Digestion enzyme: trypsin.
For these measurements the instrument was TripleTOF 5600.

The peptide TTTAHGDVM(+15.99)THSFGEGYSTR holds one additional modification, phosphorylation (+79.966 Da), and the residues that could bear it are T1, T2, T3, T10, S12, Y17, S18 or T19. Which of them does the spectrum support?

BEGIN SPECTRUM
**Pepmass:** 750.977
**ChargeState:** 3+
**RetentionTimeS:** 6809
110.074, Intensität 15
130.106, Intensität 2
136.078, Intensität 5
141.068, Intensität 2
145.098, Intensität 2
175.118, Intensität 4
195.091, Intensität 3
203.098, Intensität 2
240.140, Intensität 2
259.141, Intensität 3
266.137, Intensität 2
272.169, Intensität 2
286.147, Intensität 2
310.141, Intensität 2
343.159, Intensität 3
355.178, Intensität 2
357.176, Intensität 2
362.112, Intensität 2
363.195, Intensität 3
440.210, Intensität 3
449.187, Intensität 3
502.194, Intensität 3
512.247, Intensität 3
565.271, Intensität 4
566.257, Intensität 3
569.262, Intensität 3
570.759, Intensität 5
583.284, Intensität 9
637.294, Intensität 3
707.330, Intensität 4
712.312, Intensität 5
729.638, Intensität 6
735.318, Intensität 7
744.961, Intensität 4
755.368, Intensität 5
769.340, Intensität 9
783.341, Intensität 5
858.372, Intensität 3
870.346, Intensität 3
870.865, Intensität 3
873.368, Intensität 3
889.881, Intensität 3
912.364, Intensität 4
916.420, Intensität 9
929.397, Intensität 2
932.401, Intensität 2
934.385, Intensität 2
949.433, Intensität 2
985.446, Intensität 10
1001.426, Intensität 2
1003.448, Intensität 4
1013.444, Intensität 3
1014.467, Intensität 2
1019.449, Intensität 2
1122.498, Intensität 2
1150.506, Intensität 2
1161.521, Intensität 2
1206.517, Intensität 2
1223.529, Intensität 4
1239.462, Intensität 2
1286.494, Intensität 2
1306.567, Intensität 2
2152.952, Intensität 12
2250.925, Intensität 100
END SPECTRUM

T10 bears the modification, and the peptide is TTTAHGDVM(+15.99)T(+79.97)HSFGEGYSTR. Take y10++ at 570.759 and y9+ at 1003.448: this evidence fits T10 and not S12. A fit to b5+ at 512.247, b6+ at 569.262 and y15++ at 870.346 is obtained with T10 and not with T3. y5+ at 583.284, y7+ at 769.340 and y8+ at 916.420 can be explained by T10 but not by Y17.

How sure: very likely, 90%
Lower-ranked matches: TTTAHGDVM(+15.99)THS(+79.97)FGEGYSTR (long shot, 5%)
Peak annotations, assuming the first: H immonium at 110.07, Y immonium at 136.08, y1+ at 175.12, y2-NH3+ at 259.14, b4-H2O+ at 357.18, y3+ at 363.20, b5+ at 512.25, y5-H2O+ at 565.27, y5-NH3+ at 566.26, b6+ at 569.26, y10++ at 570.76, y5+ at 583.28, y6+ at 712.31, precursor-CH4SO+++ at 729.64, y13-H3PO4++ at 735.32, precursor-H2O+++ at 744.96, y7+ at 769.34, y15++ at 870.35, y16-H3PO4++ at 889.88, y8+ at 916.42, y9-H2O+ at 985.45, y9+ at 1003.45, b10-H3PO4+ at 1013.44, y10-H2O+ at 1122.50, b11-H3PO4+ at 1150.51, y11-H3PO4+ at 1223.53, precursor+ at 2250.93